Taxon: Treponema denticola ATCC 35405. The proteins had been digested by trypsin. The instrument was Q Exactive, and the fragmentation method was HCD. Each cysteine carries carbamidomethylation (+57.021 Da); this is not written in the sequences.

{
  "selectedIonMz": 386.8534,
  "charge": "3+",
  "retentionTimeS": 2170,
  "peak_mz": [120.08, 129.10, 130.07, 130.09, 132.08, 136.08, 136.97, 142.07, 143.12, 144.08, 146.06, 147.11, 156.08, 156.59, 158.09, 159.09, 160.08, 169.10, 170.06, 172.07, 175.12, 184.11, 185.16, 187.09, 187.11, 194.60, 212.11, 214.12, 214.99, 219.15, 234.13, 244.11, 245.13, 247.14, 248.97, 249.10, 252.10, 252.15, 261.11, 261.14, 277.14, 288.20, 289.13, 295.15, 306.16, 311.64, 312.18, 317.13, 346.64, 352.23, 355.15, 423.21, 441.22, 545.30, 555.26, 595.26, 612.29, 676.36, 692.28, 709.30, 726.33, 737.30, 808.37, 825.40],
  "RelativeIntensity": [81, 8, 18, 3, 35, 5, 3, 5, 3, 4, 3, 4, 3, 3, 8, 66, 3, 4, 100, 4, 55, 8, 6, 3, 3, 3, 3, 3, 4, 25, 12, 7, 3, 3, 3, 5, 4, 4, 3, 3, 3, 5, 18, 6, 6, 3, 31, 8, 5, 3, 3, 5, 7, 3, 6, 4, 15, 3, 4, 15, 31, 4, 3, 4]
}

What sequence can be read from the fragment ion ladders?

The neutral mass is 1157.538 Da for the 3+ precursor at m/z 386.8534.

y ladder as read from the C-terminus, with water plus a proton (19.018) as the base:
y1 175.12: +156.10 = R
y2 312.18: +137.06 = H
y3 441.22: +129.04 = E
y4 555.26: +114.04 = N
y5 612.29: +57.03 = G
y6 726.33: +114.04 = N
y7 825.40: +99.07 = V
Beyond the last y ion, up to the whole peptide (MH+): 333.15 = a gap that fits F + W (order open)

Combined: <333.15>VNGNEHR. These steps give only the mass of each gap.

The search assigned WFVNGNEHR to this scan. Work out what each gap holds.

333.15 Da is WF, whose residues add up to 333.148.
Peptide mass: 1157.537 Da (calculated).

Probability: 99%
What each peak is:
| m/z | ion |
|---|---|
| 120.08 | imm. F |
| 156.59 | y2²⁺ |
| 158.09 | y1-NH3 |
| 159.09 | imm. W |
| 172.07 | int. NG |
| 175.12 | y1 |
| 212.11 | y3-H2O²⁺ |
| 214.12 | int. VN |
| 219.15 | int. FV-CO |
| 247.14 | int. FV |
| 295.15 | y2-NH3 |
| 306.16 | a2 |
| 312.18 | y2 |
| 355.15 | y6-NH3²⁺ |
| 423.21 | y3-H2O |
| 441.22 | y3 |
| 555.26 | y4 |
| 595.26 | y5-NH3 |
| 612.29 | y5 |
| 709.30 | y6-NH3 |
| 726.33 | y6 |
| 808.37 | y7-NH3 |
| 825.40 | y7 |